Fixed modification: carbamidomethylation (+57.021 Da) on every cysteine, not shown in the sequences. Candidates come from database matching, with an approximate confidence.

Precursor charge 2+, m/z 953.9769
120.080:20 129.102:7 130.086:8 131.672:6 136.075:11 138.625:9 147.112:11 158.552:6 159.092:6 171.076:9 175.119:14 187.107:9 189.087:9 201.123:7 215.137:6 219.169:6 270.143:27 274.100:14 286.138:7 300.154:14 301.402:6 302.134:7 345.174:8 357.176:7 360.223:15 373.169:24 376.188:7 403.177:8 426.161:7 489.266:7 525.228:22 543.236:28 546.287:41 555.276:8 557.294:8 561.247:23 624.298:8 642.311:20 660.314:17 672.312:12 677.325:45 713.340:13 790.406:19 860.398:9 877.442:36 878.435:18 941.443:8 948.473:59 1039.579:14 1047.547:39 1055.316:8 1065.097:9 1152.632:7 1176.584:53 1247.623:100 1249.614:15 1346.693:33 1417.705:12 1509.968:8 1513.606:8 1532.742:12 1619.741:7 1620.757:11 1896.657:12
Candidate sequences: {"STVSDAVAEVASIMGENVK": "99%"}
Formula: C79H135N21O31S
Theoretical neutral mass: 1905.9354 Da
Mass error: +2.0 ppm
Explained intensity: 72%
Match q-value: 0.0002
Source protein: Elongation factor Ts, mitochondrial (EFTS, A0A176VFG1)
Identified fragments: 129.102 [y1-H2O], 130.086 [y1-NH3], 147.112 [y1], 171.076 [b2-H2O], 187.107 [int. VS], 189.087 [b2], 201.123 [int. TV], 270.143 [b3-H2O], 274.100 [int. SDA], 286.138 [int. DAV], 300.154 [int. VAE], 302.134 [int. VSD], 357.176 [b4-H2O], 360.223 [y3], 373.169 [int. VSDA], 489.266 [y4], 543.236 [b6-H2O], 546.287 [y5], 561.247 [b6], 642.311 [b7-H2O], 660.314 [b7], 677.325 [y6], 713.340 [b8-H2O], 790.406 [y7], 860.398 [b9], 877.442 [y8], 941.443 [b10-H2O], 948.473 [y9], 1047.547 [y10], 1176.584 [y11], 1247.623 [y12], 1346.693 [y13], 1417.705 [y14], 1532.742 [y15]

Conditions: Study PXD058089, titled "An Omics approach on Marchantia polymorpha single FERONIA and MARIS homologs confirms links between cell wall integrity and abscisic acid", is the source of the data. organism=Marchantia polymorpha. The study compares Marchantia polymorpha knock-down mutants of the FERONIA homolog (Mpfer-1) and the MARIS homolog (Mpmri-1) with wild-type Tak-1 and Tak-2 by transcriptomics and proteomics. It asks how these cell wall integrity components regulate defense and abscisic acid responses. Sample details: run type: fraction series; material: thallus with rhizoids; pooled conditions: Tak-1, Tak-2, Mpfer-1, Mpmri-1; extract: strong cation exchange fractionation; fraction: SCX fraction 6. Proteins were proteolysed with trypsin. Fragmentation was carried out by HCD, with Q Exactive Plus as the instrument.